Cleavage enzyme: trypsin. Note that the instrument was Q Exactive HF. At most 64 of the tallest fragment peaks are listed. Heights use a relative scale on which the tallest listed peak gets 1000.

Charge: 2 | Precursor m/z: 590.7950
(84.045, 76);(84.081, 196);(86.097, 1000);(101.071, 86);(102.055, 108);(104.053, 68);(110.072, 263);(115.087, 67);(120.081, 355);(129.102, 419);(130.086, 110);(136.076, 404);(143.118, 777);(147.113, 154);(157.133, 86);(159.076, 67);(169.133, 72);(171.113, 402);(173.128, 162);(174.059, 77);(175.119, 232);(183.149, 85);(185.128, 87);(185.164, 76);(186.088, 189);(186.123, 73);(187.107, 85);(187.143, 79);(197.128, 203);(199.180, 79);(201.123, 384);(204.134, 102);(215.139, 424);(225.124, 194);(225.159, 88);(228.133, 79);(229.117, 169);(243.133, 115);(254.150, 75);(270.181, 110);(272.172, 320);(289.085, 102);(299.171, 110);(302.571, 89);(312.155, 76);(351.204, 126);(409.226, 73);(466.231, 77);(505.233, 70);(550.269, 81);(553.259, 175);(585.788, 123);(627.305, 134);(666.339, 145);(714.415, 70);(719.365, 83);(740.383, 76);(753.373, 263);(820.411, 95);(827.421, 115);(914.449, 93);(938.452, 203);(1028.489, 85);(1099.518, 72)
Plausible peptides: {"ELGQSLSDFGK": "firm, 99%"}
Elemental formula: C51H81N13O19 | Error: -1.5 ppm | Share of listed intensity explained: 43% | Measured neutral mass: 1179.575 Da
Assigned peaks: 84.045 = E-H2O immonium, 84.081 = K-NH3 immonium, 86.097 = L/I immonium, 101.071 = Q immonium, 102.055 = a(1), 120.081 = F immonium, 129.102 = y(1)-H2O, 130.086 = y(1)-NH3, 147.113 = y(1), 186.123 = y(2)-H2O, 187.107 = y(2)-NH3, 204.134 = y(2), 215.139 = a(2), 225.124 = b(2)-H2O, 243.133 = b(2), 299.171 = internal LGQ, 351.204 = y(3), 466.231 = y(4), 553.259 = y(5), 666.339 = y(6), 753.373 = y(7), 938.452 = y(9)